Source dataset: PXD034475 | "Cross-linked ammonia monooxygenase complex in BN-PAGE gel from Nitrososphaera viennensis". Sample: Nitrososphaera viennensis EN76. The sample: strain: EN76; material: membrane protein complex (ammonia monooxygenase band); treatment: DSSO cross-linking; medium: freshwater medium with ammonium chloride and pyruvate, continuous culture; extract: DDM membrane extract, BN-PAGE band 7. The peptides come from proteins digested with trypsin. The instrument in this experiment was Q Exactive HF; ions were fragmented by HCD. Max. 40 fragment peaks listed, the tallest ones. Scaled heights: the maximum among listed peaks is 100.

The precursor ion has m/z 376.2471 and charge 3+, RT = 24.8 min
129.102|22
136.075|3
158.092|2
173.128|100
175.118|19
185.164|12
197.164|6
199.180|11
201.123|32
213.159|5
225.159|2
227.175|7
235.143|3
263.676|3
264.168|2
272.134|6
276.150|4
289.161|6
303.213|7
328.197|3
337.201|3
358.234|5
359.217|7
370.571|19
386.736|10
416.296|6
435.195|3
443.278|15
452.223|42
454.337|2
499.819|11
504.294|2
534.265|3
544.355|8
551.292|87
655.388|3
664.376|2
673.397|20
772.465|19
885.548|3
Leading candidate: KLLVEQIKR
Estimated confidence: 0.99
Runners-up: none in contention
Molecular formula: C51H95N15O13
Calculated mass: 1125.7234 Da
Precursor mass error: -3.5 ppm
Explained intensity: 29%
Backbone bonds with an ion: 8 of 8
Organism: Nitrososphaera viennensis
Observed mass: 1125.719 Da
Peak assignments: y1-NH3 = 158.092; y1 = 175.118; b2-NH3 = 225.159; y4-NH3^2 = 264.168; y2 = 303.213; y5-H2O^2 = 328.197; y5^2 = 337.201; precursor-NH3^3 = 370.571; y6^2 = 386.736; y3 = 416.296; y7^2 = 443.278; b4 = 454.337; y8^2 = 499.819; y4 = 544.355; y5-H2O = 655.388; y5 = 673.397; y6 = 772.465; y7 = 885.548